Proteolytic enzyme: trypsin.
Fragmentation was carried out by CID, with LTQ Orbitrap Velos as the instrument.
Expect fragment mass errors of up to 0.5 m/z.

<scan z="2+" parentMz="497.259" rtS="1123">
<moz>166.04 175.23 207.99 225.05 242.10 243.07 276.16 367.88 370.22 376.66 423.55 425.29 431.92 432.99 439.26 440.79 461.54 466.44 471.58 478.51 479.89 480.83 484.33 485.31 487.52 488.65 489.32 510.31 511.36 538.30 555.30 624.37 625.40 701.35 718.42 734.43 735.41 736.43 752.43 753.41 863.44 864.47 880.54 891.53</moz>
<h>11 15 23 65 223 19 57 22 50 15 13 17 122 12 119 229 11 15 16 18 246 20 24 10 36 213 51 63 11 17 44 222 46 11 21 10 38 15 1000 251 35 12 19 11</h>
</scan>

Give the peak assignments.
276.16 [y2 +TR]; 439.26 [y3 +Y]; 510.31 [y4 +A]; 624.37 [y5 +N]; 752.43 [y6 +Q]; 440.79 [y7++ +Q]; 242.10 [b2 +IQ]; 370.22 [b3 +Q]; 484.33 [b4 +N]; 555.30 [b5 +A]; 718.42 [b6 +Y]; 735.41 [y6-NH3]; 367.88 [y6-H2O++]; 863.44 [y7-NH3]; 431.92 [y7-H2O++]; 225.05 [b2-NH3]; 485.31 [b4 isotope]; 511.36 [y4 isotope]; 625.40 [y5 isotope]; 736.43 [y6-NH3 isotope]; 753.41 [y6 isotope]; 864.47 [y7-NH3 isotope]

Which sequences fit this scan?
IQQNAYTR (prob. 0.99)

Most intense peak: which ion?
That's y6 at m/z 752.43, in other words the last 6 residues (QNAYTR), charge 1+.

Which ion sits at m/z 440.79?
At m/z 440.79: y7++, corresponding to the last 7 residues (QQNAYTR), charge 2+.

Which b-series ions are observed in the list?
b2, b3, b4, b5 and b6.